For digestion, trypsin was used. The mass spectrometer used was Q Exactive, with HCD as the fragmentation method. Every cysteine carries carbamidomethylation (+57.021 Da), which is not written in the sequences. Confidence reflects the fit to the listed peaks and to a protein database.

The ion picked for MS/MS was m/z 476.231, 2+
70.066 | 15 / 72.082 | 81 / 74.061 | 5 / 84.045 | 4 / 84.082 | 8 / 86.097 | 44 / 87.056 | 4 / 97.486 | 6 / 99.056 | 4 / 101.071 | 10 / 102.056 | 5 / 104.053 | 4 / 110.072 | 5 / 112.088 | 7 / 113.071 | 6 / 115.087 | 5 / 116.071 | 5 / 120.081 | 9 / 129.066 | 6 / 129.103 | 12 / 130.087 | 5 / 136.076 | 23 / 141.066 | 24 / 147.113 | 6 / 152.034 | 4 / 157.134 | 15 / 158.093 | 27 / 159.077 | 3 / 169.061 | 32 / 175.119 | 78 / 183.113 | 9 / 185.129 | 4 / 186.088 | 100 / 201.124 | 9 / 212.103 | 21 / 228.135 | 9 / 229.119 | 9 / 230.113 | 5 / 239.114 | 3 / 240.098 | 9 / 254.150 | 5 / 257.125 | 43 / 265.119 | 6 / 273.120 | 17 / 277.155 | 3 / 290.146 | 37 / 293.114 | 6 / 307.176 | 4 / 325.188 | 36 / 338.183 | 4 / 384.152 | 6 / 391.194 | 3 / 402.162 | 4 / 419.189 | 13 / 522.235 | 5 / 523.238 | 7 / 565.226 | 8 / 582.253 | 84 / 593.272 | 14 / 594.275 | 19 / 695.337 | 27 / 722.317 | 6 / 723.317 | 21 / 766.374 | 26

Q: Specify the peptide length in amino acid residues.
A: Its length is 8 residues.

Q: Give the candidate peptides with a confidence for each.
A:
  ANAIYEDR	confident, 99%

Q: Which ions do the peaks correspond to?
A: 84.045 (imm(E-H2O)), 86.097 (imm(L/I)), 87.056 (imm(N)), 102.056 (imm(E)), 112.088 (imm(R-NH3)), 136.076 (imm(Y)), 157.134 (int(AI-CO)), 158.093 (a2), 169.061 (b2-NH3), 175.119 (y1), 185.129 (int(AI)), 186.088 (b2), 239.114 (b3-H2O), 240.098 (b3-NH3), 257.125 (b3), 265.119 (int(YE-CO)), 273.120 (y2-NH3), 277.155 (int(IY)), 290.146 (y2), 293.114 (int(YE)), 402.162 (y3-NH3), 419.189 (y3), 565.226 (y4-NH3), 582.253 (y4), 695.337 (y5), 766.374 (y6)

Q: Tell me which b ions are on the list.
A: b2 and b3.

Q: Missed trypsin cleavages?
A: None were missed.

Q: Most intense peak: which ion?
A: m/z 186.088, ion b2, the first 2 residues (AN), charge 1+.

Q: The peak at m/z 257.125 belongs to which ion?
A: It is b3 at m/z 257.125: the first 3 residues (ANA), charge 1+.